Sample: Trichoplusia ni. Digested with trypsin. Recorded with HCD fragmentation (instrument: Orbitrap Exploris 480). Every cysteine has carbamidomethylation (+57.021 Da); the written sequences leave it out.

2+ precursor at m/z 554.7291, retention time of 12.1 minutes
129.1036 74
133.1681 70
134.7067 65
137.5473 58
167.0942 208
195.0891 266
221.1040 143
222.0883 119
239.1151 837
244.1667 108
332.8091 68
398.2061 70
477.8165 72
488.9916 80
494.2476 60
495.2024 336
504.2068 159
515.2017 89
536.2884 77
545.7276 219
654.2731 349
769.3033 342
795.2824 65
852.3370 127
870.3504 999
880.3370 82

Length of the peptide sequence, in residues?
It has 9 residues.

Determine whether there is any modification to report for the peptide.
Nope.

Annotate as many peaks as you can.
mz,ion
221.10,b2-H2O
239.12,b2
494.25,y4
495.20,y8-H2O++
504.21,y8++
545.73,p-H2O++
654.27,y5
769.30,y6
852.34,y7-H2O
870.35,y7

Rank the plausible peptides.
THTDCMTSR, high, 99%

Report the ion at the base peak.
Assignment for m/z 870.3504: y7, i.e. the last 7 residues (TDCMTSR), charge 1+.

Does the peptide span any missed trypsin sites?
There are none.

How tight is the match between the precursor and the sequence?
m/z (calc) = 554.7291; error = -0.1 ppm.